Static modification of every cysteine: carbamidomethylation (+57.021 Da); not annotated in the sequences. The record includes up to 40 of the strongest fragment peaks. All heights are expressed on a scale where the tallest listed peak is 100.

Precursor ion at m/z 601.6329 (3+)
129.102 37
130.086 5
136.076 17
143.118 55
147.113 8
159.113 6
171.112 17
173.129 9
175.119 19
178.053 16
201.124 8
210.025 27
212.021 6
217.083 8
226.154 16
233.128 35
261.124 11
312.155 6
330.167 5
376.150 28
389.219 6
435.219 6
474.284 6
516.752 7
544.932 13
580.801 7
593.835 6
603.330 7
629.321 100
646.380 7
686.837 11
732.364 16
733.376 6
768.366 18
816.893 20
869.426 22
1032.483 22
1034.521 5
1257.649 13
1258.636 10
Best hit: AVPYDPKYHEEWIR, 99%
Molecular formula: C85H119N21O23
Theoretical neutral mass: 1801.8788 Da
Bonds covered: 11 of 13
Precursor neutral mass: 1801.877 Da
Order taken from the database: A1-V2, W12-I13
Annotation: 629.32 is y9^2, 143.12 is a2, 233.13 is internal PY-CO, 376.15 is internal PYD, 1032.48 is y7, 869.43 is y6, 816.89 is y12^2, 175.12 is y1, 768.37 is y11^2, 171.11 is b2, 136.08 is Imm-Y, 226.15 is internal PK, 732.36 is y5, 544.93 is y12^3, 1257.65 is y9, 261.12 is internal PY, 686.84 is y10^2, 603.33 is y4, 516.75 is y7^2, 580.80 is y8^2, 435.22 is y6^2, 474.28 is y3, 389.22 is internal PKY

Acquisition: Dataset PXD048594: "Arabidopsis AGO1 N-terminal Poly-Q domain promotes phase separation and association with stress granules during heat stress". The material is from Arabidopsis thaliana. Recorded for this sample: material: seedlings, GFP immunoprecipitate. The enzyme used for digestion was trypsin. Source instrument: Q Exactive Plus.